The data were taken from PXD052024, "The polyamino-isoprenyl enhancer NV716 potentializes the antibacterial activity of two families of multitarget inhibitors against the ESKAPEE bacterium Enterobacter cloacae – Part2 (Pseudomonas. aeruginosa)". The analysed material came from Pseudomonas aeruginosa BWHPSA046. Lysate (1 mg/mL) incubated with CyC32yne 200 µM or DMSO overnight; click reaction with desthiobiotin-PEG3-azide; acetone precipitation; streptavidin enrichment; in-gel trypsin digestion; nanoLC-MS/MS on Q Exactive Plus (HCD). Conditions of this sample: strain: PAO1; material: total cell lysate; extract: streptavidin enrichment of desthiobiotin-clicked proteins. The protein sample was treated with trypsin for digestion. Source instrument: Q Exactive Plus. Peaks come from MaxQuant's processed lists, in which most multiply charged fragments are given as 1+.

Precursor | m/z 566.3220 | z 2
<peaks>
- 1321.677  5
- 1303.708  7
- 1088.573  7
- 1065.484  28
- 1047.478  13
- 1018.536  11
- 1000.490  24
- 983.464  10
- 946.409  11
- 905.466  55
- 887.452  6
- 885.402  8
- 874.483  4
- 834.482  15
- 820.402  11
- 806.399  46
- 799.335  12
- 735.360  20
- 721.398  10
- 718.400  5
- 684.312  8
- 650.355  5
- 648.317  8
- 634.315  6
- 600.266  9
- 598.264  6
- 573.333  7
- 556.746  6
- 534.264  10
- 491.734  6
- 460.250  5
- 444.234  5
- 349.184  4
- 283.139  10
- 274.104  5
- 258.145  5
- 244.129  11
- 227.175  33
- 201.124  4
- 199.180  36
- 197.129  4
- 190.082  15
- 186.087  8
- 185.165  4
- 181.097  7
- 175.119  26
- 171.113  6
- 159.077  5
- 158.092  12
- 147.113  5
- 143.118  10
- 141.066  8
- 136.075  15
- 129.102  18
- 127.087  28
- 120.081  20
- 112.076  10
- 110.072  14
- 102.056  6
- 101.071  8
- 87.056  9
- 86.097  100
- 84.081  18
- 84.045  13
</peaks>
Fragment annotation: 175.119 -> y1 +R, 349.184 -> y3 +SS, 634.315 -> y5 +D(cam)L, 735.360 -> y6 +T, 806.399 -> y7 +A, 905.466 -> y8 +V, 227.175 -> b2 +IL, 158.092 -> y1-NH3, 887.452 -> y8-H2O, 444.234 -> y8-H2O^2+, 199.180 -> a2, 143.118 -> internal VA-CO, 171.113 -> internal VA, 201.124 -> internal LS, 274.104 -> internal TD(cam), 86.097 -> Imm-L/I
Candidates, best first:
1) ILVATD(cam)LSSR - moderate, 75%
Measured neutral mass: 1130.629 Da